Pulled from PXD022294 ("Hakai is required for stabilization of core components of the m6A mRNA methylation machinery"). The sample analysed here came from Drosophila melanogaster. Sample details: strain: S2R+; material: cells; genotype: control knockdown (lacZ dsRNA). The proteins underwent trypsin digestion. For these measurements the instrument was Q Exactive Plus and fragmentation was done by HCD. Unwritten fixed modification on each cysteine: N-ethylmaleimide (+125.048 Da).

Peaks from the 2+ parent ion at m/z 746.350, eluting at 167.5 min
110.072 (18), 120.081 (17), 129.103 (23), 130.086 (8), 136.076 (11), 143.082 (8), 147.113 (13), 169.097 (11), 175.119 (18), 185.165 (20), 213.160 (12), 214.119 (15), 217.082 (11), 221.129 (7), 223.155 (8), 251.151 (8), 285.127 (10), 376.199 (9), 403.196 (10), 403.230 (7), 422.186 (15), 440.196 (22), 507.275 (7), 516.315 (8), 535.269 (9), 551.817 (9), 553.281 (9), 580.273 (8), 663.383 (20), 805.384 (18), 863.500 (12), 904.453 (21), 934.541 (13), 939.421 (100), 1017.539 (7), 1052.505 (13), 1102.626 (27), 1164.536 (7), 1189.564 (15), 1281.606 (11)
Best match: [+42.0106]-LM[+15.9949]HIPFDEFER
Assignment confidence: 0.70
Not ruled out: none of these (0.30)
Measured neutral mass: 1490.685 Da
Peaks accounted for: imm. H 110.07; imm. F 120.08; y1 175.12; int(HI-CO) 223.16; int(HI) 251.15; b2-H2O 285.13; b3-CH4SO 376.20; b3-H2O 422.19; b3 440.20; b4-H2O 535.27; b4 553.28; y4 580.27; y7 939.42; y8 1052.51; y9 1189.56